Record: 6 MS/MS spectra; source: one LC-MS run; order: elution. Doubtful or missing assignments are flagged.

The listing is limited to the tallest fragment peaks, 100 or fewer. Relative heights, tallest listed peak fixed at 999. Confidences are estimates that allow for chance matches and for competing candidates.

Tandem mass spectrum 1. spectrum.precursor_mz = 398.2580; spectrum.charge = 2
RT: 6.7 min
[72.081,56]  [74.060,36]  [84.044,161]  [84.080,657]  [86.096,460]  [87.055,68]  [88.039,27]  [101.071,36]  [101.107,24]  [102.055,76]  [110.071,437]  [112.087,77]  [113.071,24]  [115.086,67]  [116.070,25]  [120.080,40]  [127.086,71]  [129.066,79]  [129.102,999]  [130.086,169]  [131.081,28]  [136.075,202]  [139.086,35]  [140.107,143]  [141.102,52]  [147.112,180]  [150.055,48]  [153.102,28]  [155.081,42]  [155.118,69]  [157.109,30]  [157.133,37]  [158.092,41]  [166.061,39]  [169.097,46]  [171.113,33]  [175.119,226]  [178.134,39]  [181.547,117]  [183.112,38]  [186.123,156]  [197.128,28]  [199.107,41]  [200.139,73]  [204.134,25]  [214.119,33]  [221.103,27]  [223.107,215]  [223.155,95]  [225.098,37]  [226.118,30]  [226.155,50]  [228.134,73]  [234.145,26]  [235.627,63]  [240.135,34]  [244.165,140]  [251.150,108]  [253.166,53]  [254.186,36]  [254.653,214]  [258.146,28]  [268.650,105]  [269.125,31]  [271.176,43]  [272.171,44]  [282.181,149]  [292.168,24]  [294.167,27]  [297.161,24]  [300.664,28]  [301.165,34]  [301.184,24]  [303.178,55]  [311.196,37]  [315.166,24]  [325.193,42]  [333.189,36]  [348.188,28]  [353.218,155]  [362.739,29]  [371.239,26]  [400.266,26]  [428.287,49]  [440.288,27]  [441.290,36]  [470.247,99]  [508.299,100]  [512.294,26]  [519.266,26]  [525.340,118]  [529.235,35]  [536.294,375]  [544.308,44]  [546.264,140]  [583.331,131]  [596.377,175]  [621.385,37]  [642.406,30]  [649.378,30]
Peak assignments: 147.112 [y1 +K], 244.165 [y2 +P], 428.287 [y3 +K(+56.03)], 525.340 [y4 +P], 596.377 [y5 +A], 362.739 [y6²⁺ +K], 200.139 [b2 +AK], 271.176 [b3 +A], 129.102 [y1-H2O], 130.086 [y1-NH3], 226.155 [y2-H2O], 183.112 [b2-NH3], 253.166 [b3-H2O], 84.080 [imm K-NH3], 101.107 [imm K]
Suggested sequence: AKAPK(+56.03)PK
Reliability: 0.40
Lower-ranked matches: none close

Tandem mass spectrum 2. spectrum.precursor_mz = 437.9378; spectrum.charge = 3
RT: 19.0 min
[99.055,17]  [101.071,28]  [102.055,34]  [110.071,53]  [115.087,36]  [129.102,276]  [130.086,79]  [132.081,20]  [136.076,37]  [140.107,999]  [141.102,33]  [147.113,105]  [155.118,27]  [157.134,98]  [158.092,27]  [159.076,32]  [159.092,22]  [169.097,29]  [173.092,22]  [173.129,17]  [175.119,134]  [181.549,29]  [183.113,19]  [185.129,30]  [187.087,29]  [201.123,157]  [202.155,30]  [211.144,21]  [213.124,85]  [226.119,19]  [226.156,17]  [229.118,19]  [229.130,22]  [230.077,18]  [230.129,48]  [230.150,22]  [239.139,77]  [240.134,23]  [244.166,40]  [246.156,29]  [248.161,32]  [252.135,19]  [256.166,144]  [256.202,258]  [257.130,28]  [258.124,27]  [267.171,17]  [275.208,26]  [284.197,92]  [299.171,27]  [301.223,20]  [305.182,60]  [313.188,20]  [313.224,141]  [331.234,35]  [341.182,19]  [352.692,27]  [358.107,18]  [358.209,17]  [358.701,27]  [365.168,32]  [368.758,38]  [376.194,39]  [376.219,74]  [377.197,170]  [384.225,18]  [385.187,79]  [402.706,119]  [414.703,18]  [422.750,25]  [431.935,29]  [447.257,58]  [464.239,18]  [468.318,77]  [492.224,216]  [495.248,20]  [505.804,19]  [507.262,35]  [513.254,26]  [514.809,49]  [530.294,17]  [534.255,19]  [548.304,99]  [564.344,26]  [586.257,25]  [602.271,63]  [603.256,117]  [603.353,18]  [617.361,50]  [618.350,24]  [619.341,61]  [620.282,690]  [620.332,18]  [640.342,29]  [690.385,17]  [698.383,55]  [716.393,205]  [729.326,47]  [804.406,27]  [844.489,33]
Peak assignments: 147.113 [y1 +K], 248.161 [y2 +T], 305.182 [y3 +G], 376.219 [y4 +A], 447.257 [y5 +A], 548.304 [y6 +T], 619.341 [y7 +A], 716.393 [y8 +P], 358.701 [y8²⁺], 844.489 [y9 +K], 422.750 [y9²⁺], 514.809 [y10²⁺ +K(+56.03)], 564.344 [y11²⁺ +V], 284.197 [b2 +K(+56.03)V], 468.318 [b3 +K(+56.03)], 129.102 [y1-H2O], 130.086 [y1-NH3], 230.150 [y2-H2O], 358.209 [y4-H2O], 530.294 [y6-H2O], 698.383 [y8-H2O], 505.804 [y10-H2O²⁺], 267.171 [b2-NH3], 157.134 [a1], 256.202 [a2], 431.935 [precursor-H2O³⁺], 341.182 [int. PATA]
Suggested sequence: K(+56.03)VK(+56.03)KPATAAGTK
Reliability: 0.75
Lower-ranked matches: (+56.03)-KVK(+56.03)KPATAAGTK (0.10)
The site of the modification is ambiguous.

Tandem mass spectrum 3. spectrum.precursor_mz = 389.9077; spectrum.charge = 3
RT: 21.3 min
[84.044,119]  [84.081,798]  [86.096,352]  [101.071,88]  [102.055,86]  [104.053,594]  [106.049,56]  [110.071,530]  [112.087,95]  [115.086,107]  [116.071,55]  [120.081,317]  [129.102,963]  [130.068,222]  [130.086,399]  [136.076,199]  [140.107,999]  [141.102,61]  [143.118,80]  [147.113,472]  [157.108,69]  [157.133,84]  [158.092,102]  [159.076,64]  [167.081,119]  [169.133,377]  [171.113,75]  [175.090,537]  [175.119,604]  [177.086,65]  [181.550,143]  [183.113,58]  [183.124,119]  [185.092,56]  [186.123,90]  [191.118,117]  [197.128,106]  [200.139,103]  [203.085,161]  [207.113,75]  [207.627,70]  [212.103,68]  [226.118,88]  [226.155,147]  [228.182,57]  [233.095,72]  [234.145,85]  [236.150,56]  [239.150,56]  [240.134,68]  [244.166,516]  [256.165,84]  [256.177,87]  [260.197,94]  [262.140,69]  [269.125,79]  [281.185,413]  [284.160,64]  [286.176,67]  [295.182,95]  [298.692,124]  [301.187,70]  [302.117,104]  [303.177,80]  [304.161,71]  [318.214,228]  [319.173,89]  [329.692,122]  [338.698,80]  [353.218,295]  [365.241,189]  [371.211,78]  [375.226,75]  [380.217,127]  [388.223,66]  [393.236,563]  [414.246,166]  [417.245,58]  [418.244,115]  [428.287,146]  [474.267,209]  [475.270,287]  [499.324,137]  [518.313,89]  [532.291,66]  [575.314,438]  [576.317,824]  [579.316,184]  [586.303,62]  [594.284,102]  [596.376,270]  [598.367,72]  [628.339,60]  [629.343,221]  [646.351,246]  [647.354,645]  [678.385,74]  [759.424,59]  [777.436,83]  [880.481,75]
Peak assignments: 147.113 [y1 +K], 244.166 [y2 +P], 428.287 [y3 +K(+56.03)], 499.324 [y4 +A], 596.376 [y5 +P], 298.692 [y5²⁺], 200.139 [b2 +KA], 301.187 [b3 +T], 129.102 [y1-H2O], 130.086 [y1-NH3], 226.155 [y2-H2O], 183.113 [b2-NH3], 284.160 [b3-NH3], 84.081 [imm K-NH3]
Suggested sequence: KATK(+56.03)SPAK(+56.03)PK
Reliability: 0.30
Lower-ranked matches: K(+56.03)ATKSPAK(+56.03)PK (0.05)
The site of the modification is ambiguous.

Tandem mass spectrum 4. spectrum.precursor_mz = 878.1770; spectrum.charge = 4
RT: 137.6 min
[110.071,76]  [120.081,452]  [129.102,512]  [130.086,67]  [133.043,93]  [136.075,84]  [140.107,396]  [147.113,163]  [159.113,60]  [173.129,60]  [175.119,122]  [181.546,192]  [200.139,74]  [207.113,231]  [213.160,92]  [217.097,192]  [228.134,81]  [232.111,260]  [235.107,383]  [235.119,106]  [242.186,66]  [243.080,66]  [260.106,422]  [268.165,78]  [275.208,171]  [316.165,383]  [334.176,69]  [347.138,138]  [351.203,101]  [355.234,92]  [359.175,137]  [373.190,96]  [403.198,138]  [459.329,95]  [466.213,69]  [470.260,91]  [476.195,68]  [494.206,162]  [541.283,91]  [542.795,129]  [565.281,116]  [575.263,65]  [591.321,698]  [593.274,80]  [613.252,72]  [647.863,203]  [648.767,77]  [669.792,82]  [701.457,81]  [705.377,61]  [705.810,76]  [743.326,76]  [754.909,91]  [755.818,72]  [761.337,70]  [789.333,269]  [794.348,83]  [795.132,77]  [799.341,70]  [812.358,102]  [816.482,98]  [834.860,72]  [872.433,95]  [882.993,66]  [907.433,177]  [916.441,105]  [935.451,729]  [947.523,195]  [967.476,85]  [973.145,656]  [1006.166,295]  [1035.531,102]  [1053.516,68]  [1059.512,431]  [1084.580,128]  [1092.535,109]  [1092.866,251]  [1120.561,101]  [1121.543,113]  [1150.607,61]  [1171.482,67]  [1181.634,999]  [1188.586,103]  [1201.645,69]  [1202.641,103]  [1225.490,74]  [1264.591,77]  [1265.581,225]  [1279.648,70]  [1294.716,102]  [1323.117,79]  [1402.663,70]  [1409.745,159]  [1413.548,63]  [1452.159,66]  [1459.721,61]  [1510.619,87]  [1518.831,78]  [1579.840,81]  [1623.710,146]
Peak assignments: 147.113 [y1 +K], 275.208 [y2 +K], 459.329 [y4 +AL], 701.457 [y6 +IE], 816.482 [y7 +D], 947.523 [y8 +M], 1084.580 [y9 +H], 542.795 [y9²⁺], 1181.634 [y10 +P], 591.321 [y10²⁺], 1294.716 [y11 +I], 647.863 [y11²⁺], 1409.745 [y12 +D], 705.377 [y12²⁺], 754.909 [y13²⁺ +V], 1579.840 [y14 +A], 1188.586 [y20²⁺], 916.441 [y23³⁺ +DQQ], 1402.663 [y24²⁺ +G], 935.451 [y24³⁺], 973.145 [y25³⁺ +L], 1006.166 [y26³⁺ +V], 1059.512 [y27³⁺ +C(+57.02)], 1092.535 [y28³⁺ +V], 1121.543 [y29³⁺ +S], 235.107 [b2 +FS], 334.176 [b3 +V], 494.206 [b4 +C(+57.02)], 593.274 [b5 +V], 129.102 [y1-H2O], 130.086 [y1-NH3], 217.097 [b2-H2O], 316.165 [b3-H2O], 476.195 [b4-H2O], 575.263 [b5-H2O], 207.113 [a2], 466.213 [a4], 565.281 [a5], 213.160 [int. VL], 232.111 [int. VC(+57.02)-CO], 235.119 [int. PH], 242.186 [int. LK], 260.106 [int. VC(+57.02)], 347.138 [int. SVC(+57.02)], 355.234 [int. K(+56.03)AV], 359.175 [int. VC(+57.02)V], 373.190 [int. C(+57.02)VL], 470.260 [int. K(+56.03)AVD], 110.071 [imm H], 120.081 [imm F], 133.043 [imm C(cam)], 1092.866 [y28³⁺ isotope]
Suggested sequence: FSVC(+57.02)VLGDQQHC(+57.02)DEAK(+56.03)AVDIPHMDIEALKK
Reliability: 0.80
Lower-ranked matches: none close

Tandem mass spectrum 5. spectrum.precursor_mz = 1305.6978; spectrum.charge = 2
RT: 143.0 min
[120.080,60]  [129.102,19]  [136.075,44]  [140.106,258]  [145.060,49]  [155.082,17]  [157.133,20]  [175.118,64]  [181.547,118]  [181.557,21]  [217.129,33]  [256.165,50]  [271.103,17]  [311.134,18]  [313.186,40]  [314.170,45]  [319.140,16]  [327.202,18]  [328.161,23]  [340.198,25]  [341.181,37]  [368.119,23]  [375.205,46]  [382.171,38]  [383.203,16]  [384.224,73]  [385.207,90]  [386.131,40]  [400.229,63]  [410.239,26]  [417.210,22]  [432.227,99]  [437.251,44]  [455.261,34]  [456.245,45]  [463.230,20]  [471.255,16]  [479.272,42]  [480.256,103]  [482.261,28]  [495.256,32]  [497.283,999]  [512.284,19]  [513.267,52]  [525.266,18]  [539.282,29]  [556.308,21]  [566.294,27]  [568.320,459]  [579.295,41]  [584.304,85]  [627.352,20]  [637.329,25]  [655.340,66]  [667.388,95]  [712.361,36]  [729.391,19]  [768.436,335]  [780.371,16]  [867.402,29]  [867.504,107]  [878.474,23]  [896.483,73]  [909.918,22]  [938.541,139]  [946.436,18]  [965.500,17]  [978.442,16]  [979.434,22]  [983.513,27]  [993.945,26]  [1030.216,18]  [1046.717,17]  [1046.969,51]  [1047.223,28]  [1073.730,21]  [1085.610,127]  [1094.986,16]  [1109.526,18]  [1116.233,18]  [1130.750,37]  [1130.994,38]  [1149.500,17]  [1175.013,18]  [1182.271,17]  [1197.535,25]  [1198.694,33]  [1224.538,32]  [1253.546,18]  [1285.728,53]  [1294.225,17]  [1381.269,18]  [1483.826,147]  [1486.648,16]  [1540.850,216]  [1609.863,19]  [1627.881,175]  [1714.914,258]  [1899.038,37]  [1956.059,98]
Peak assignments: 175.118 [y1 +R], 400.229 [y4 +PGA], 497.283 [y5 +P], 568.320 [y6 +A], 667.388 [y7 +V], 768.436 [y8 +T], 867.504 [y9 +V], 938.541 [y10 +A], 1085.610 [y11 +F], 1198.694 [y12 +L], 1285.728 [y13 +S], 1483.826 [y15 +PT], 1540.850 [y16 +G], 1627.881 [y17 +S], 1714.914 [y18 +S], 1899.038 [y19 +K(+56.03)], 1956.059 [y20 +G], 384.224 [b4], 513.267 [b5 +E], 584.304 [b6 +A], 655.340 [b7 +A], 712.361 [b8 +G], 896.483 [b9 +K(+56.03)], 983.513 [b10 +S], 383.203 [y4-NH3], 480.256 [y5-NH3], 1609.863 [y17-H2O], 495.256 [b5-H2O], 566.294 [b6-H2O], 637.329 [b7-H2O], 878.474 [b9-H2O], 965.500 [b10-H2O], 556.308 [a6], 145.060 [int. SG], 155.082 [int. GP], 256.165 [int. AK(+56.03)], 313.186 [int. AGK(+56.03)], 314.170 [int. K(+56.03)E], 327.202 [int. AAK(+56.03)], 385.207 [int. AK(+56.03)E], 456.245 [int. AAK(+56.03)E], 120.080 [imm F]
Suggested sequence: GAAK(+56.03)EAAGK(+56.03)SSGPTSLFAVTVAPPGAR
Reliability: 0.90
Lower-ranked matches: none close
Modifications: propionylation on K4 and propionylation on K9
Precursor mass error: -0.1 ppm

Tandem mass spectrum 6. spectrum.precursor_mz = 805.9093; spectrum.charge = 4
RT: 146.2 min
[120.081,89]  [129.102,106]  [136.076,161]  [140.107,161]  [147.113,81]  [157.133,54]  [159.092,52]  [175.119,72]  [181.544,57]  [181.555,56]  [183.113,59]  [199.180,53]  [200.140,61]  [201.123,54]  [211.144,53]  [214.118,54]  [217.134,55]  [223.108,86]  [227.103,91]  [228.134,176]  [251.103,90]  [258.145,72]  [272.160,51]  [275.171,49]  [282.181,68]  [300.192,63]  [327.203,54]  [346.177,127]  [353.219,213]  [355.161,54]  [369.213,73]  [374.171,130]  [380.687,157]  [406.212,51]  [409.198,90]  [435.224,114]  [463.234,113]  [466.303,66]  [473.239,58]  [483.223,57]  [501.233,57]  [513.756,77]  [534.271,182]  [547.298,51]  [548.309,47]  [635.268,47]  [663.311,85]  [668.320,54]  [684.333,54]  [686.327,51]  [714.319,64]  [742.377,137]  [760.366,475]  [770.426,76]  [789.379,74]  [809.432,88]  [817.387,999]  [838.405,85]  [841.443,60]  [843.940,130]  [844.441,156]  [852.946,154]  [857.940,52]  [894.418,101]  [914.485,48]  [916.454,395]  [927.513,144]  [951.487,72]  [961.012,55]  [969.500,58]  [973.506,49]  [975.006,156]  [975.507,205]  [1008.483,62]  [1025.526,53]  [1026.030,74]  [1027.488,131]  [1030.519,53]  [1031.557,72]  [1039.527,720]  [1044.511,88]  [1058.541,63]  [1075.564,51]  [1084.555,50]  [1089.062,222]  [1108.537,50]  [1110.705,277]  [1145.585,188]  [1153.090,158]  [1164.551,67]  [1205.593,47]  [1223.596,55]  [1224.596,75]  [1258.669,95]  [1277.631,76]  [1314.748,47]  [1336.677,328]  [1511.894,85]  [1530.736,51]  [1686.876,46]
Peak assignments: 147.113 [y1 +K], 275.171 [y2 +Q], 406.212 [y3 +M], 463.234 [y4 +G], 534.271 [y5 +A], 663.311 [y6 +E], 760.366 [y7 +P], 380.687 [y7²⁺], 817.387 [y8 +G], 409.198 [y8²⁺], 916.454 [y9 +V], 1044.511 [y10 +Q], 251.103 [b2 +YS], 435.224 [b4 +IA], 548.309 [b5 +I], 1223.596 [b11], 1336.677 [b12 +I], 809.432 [b14²⁺ +PK(+56.03)], 852.946 [b15²⁺ +S], 975.006 [b17²⁺ +PF], 1039.527 [b18²⁺ +E], 1089.062 [b19²⁺ +V], 1153.090 [b20²⁺ +Q], 129.102 [y1-H2O], 258.145 [y2-NH3], 1027.488 [y10-NH3], 513.756 [y10-H2O²⁺], 1277.631 [y23-H2O²⁺], 346.177 [b3-H2O], 1205.593 [b11-H2O], 1686.876 [b15-H2O], 843.940 [b15-H2O²⁺], 1030.519 [b18-H2O²⁺], 223.108 [a2], 183.113 [int. SI-H2O], 200.140 [int. VQ-CO], 201.123 [int. SI], 211.144 [int. IP], 227.103 [int. PE], 228.134 [int. VQ], 272.160 [int. K(+56.03)S], 282.181 [int. PK(+56.03)], 327.203 [int. VQV], 355.161 [int. GPEA], 369.213 [int. PK(+56.03)S], 374.171 [int. PFE], 473.239 [int. PFEV], 742.377 [int. PK(+56.03)SPFE], 120.081 [imm F], 136.076 [imm Y], 159.092 [imm W], 844.441 [b15-H2O²⁺ isotope], 975.507 [b17²⁺ isotope], 1224.596 [b11 isotope]
Suggested sequence: YSIAITWGGHHIPK(+56.03)SPFEVQVGPEAGMQK
Reliability: 0.90
Lower-ranked matches: none close
Modifications: propionylation on K14
Precursor mass error: -2.9 ppm

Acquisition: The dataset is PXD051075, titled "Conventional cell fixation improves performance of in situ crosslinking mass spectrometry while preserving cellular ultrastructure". The study's record names Escherichia coli and Homo sapiens. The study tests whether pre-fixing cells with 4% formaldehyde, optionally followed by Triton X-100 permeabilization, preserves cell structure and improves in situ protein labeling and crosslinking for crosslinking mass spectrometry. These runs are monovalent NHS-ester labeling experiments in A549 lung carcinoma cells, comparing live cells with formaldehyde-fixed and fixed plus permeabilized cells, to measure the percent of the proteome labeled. Conditions of this sample: strain: A549; material: cells; treatment: 4% formaldehyde fixation; dose: 1 mM labeling reagent; time: 30 min labeling; medium: Ham's F-12K with 10% FBS. Digestion of the proteins employed trypsin. Mass spectrometer Orbitrap Eclipse, fragmentation HCD.